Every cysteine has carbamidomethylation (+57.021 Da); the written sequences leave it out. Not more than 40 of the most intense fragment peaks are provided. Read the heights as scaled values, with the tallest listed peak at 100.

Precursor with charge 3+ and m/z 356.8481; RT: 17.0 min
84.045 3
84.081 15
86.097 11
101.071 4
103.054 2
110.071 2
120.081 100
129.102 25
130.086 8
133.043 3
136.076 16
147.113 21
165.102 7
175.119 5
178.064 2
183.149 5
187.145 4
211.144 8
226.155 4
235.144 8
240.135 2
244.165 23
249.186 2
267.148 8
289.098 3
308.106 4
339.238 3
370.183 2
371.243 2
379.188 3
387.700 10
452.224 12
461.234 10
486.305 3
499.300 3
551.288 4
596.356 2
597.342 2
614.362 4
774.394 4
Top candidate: FFCQKPNK
Estimated confidence: 90%
Alternative assignments: FFCQKNPK, 10%
Modified residues: only the fixed ones
Molecular formula: C49H73N13O12S
Error: +0.2 ppm
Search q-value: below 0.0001
Precursor neutral mass: 1067.522 Da
Fragment annotation, taking the likeliest candidate:
84.045 3 Q-NH3 immonium
84.081 15 K-NH3 immonium
86.097 11 ?
101.071 4 Q immonium
103.054 2 ?
110.071 2 ?
120.081 100 F immonium
129.102 25 y1-H2O
130.086 8 y1-NH3
133.043 3 C(cam) immonium
136.076 16 ?
147.113 21 y1
165.102 7 ?
175.119 5 ?
178.064 2 ?
183.149 5 ?
187.145 4 ?
211.144 8 ?
226.155 4 internal KP
235.144 8 y4-NH3^2
240.135 2 ?
244.165 23 ?
249.186 2 ?
267.148 8 a2
289.098 3 internal CQ
308.106 4 internal FC
339.238 3 ?
370.183 2 ?
371.243 2 ?
379.188 3 y6-NH3^2
387.700 10 y6^2
452.224 12 ?
461.234 10 y7^2
486.305 3 y4
499.300 3 ?
551.288 4 ?
596.356 2 ?
597.342 2 ?
614.362 4 y5
774.394 4 y6

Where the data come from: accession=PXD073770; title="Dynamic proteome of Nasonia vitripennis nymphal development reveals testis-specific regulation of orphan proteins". Sampled organism(s): Nasonia vitripennis. Cleaved with trypsin. What were the spectra measured on? Q Exactive HF.